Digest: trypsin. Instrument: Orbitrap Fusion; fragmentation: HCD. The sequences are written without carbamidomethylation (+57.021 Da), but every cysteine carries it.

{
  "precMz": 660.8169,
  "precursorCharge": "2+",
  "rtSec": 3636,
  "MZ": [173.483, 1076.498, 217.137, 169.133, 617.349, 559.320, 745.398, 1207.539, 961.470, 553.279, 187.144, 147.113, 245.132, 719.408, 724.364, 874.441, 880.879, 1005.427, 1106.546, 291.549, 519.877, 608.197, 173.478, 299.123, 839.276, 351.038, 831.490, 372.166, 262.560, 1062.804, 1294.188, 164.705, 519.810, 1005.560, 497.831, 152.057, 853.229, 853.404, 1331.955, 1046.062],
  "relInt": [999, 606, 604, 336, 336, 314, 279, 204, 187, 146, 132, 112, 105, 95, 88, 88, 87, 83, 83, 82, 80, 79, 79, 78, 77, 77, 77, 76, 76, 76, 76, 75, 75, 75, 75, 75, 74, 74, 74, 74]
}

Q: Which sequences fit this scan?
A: IMDSEWGQQVK [99%]

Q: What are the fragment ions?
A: 147.113: y1 | 217.137: a2 | 245.132: b2 | 372.166: internal WGQ | 559.320: y5 | 745.398: y6 | 874.441: y7 | 961.470: y8 | 1076.498: y9 | 1207.539: y10

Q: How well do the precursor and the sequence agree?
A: Taking 660.8163 as the calculated m/z, the error equals +1.0 ppm.

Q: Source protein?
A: indole-3-glycerol-phosphate synthase (CHLRE_13g602350v5, A0A2K3D197), residues 280 to 290.

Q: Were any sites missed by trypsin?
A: No.